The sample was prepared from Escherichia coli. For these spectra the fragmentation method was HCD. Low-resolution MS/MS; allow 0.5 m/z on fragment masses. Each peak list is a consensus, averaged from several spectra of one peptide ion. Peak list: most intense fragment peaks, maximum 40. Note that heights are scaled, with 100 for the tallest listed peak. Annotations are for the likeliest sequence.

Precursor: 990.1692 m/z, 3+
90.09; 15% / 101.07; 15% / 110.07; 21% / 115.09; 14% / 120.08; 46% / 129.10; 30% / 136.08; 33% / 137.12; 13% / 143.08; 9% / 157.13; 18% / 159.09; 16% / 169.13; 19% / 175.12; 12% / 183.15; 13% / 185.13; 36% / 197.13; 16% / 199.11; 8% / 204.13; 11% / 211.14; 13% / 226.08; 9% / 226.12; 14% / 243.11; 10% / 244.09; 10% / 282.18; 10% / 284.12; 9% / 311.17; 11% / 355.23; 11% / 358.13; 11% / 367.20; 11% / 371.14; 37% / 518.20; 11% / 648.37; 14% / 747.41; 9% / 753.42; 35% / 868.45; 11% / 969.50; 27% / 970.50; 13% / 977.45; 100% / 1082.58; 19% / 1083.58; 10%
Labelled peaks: nothing assigned
Peptide matches:
1) MK(+58.01)DDAIIILDPVNQDVITDGLNNGIR(+58.01) (uncertain, 45%)